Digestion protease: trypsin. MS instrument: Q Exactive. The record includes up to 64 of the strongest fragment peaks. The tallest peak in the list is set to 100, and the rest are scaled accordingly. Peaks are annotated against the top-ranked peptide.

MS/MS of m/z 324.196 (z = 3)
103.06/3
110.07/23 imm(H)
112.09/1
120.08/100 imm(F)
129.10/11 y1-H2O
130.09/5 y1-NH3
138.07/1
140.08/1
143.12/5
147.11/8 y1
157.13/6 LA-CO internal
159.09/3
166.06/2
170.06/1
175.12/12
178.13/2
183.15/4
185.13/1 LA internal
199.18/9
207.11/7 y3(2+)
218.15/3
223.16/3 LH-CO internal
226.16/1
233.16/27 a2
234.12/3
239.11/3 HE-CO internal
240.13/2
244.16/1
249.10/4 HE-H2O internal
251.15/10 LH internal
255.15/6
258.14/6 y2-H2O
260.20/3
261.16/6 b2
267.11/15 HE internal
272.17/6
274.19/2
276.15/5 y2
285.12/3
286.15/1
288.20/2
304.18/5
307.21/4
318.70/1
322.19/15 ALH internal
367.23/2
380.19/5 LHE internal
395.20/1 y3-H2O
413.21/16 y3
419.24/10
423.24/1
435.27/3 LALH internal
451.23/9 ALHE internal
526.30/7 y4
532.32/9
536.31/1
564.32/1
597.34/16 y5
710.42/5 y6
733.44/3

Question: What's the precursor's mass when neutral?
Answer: 969.566 Da, obtained as 3 × (m/z − 1.00728).

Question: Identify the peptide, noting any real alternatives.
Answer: IFLALHEK
Certainty: 99%

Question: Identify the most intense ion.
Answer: m/z: 120.08 | Ion: imm(F) | Description: the immonium ion of phenylalanine

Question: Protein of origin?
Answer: Leucine--tRNA ligase, mitochondrial (leu-5, P15181), residues 190 to 197.

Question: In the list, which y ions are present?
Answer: y1, y2, y3, y4, y5 and y6.